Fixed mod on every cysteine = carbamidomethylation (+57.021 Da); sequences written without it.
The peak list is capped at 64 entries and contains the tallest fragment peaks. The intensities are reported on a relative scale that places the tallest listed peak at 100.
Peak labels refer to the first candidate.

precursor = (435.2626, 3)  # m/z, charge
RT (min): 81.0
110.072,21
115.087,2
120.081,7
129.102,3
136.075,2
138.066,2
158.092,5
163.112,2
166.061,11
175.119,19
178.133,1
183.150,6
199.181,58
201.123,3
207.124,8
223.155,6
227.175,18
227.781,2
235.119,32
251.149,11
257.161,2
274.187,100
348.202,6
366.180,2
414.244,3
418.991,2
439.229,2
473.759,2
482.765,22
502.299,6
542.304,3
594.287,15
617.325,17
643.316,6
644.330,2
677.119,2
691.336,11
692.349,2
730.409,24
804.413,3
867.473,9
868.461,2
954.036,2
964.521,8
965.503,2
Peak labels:
- y1, 175.119
- y2, 274.187
- y4, 502.299
- y5, 617.325
- y6, 730.409
- y7, 867.473
- y8, 964.521
- y8^2, 482.765
- b2, 227.175
- y1-NH3, 158.092
- y2-NH3, 257.161
- y8-H2O^2, 473.759
- a2, 199.181
- internal PH-CO, 207.124
- internal HL-CO, 223.155
- internal PH, 235.119
- internal HL, 251.149
- internal LPH, 348.202
- internal HLD, 366.180
- internal PHLDLD, 691.336
- Imm-H, 110.072
Plausible peptides:
1) LLLPHLDLDVR (99%)
Mods: none
Elemental formula: C60H102N16O16
Calculated mass: 1302.7660 Da
Precursor mass error: -0.0 ppm
Share of listed intensity explained: 82%
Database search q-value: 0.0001
Observed mass: 1302.766 Da

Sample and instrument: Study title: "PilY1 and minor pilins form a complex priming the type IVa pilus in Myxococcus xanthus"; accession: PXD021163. The sample was sourced from Myxococcus xanthus DK 1622. The proteins underwent trypsin digestion. Spectrometer: Q Exactive.